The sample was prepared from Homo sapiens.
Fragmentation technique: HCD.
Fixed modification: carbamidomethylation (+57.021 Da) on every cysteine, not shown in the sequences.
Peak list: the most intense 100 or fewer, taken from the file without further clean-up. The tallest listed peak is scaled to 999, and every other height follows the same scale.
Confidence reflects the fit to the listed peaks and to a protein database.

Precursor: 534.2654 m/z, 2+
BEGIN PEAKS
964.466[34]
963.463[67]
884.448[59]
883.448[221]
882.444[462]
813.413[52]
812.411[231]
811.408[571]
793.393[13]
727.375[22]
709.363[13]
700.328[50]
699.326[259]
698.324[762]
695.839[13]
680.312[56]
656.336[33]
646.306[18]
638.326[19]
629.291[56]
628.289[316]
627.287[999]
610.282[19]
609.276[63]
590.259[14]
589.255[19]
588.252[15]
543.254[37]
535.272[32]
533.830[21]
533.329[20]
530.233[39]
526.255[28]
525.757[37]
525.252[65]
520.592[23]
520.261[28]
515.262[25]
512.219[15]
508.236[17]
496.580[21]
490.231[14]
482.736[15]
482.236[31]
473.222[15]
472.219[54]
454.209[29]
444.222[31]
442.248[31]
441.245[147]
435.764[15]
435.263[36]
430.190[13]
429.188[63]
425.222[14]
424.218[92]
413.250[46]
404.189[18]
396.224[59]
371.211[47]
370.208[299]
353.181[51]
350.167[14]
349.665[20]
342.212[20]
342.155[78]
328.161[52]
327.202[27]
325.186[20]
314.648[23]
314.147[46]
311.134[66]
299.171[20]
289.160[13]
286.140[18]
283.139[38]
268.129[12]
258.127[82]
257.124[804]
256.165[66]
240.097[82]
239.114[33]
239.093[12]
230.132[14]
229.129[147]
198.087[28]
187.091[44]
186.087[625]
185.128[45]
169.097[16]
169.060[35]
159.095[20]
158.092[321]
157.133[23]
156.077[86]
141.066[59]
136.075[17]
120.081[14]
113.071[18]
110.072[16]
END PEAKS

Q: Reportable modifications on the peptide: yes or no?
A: No, there is none to report.

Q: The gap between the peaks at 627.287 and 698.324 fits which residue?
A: The residue mass of alanine (A) is 71.037, which matches the gap of 71.037.

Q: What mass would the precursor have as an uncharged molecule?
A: 1066.516 Da, obtained as 2 × (m/z − 1.00728).

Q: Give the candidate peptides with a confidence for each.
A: NAALAPTSWH - 99%

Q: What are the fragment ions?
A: 110.072 H immonium, 156.077 y1, 157.133 int(AL-CO), 158.092 a2, 159.095 a2 M+1, 169.060 b2-NH3, 169.097 int(AP), 185.128 int(AL), 186.087 b2, 187.091 b2 M+1, 229.129 a3, 230.132 a3 M+1, 239.114 b3-H2O, 240.097 b3-NH3, 256.165 int(AAL), 257.124 b3, 258.127 b3 M+1, 268.129 int(PTS-H2O), 286.140 int(PTS), 314.147 y5 2+, 314.648 y5 2+ M+1, 327.202 int(AALA), 342.155 y2, 342.212 a4, 349.665 y6 2+, 350.167 y6 2+ M+1, 353.181 b4-NH3, 370.208 b4, 371.211 b4 M+1, 413.250 a5, 424.218 b5-NH3, 425.222 b5-NH3 M+1, 429.188 y3, 430.190 y3 M+1, 441.245 b5, 442.248 b5 M+1, 472.219 int(PTSW), 473.222 int(PTSW) M+1, 512.219 y4-H2O, 530.233 y4, 609.276 y5-H2O, 610.282 y5-H2O M+1, 627.287 y5, 628.289 y5 M+1, 629.291 y5 M+2, 680.312 y6-H2O, 698.324 y6, 699.326 y6 M+1, 700.328 y6 M+2, 793.393 y7-H2O, 811.408 y7, 812.411 y7 M+1, 813.413 y7 M+2, 882.444 y8, 883.448 y8 M+1, 884.448 y8 M+2